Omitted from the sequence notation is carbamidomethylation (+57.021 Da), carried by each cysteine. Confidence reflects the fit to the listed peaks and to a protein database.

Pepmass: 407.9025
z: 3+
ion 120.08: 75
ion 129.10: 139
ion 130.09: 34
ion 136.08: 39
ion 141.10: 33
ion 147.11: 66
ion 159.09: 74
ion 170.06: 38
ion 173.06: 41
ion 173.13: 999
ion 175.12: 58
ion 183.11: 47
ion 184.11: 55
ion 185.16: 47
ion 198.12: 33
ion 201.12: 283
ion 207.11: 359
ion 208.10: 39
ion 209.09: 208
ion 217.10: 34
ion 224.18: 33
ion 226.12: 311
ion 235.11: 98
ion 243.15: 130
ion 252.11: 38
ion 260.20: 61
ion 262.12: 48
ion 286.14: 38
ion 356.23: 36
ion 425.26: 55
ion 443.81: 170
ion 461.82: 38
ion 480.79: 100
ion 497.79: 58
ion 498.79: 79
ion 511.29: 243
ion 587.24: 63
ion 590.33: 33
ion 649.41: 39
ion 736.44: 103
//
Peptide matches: {"SLGDISFNKLK": "99%"}
PTMs: none
Theoretical neutral mass: 1220.6765 Da
Matched intensity: 65%
Residues the ladder does not order: S1-L2, G3-D4, F7-K9
Fragment matches:
120.08  Imm-F
129.10  y1-H2O
130.09  y1-NH3
147.11  y1
173.06  GD internal
173.13  a2
183.11  b2-H2O
201.12  b2
207.11  SF-CO internal
217.10  SF-H2O internal
235.11  SF internal
243.15  NK internal
260.20  y2
262.12  FN internal
286.14  LGD internal
356.23  NKL internal
425.26  y7(2+)
511.29  y9(2+)
649.41  y5
736.44  y6

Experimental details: The sample material stems from Mytilus galloprovincialis. Experimental condition: material: digestive gland. The protein sample was treated with trypsin for digestion. Acquired on LTQ Orbitrap Velos.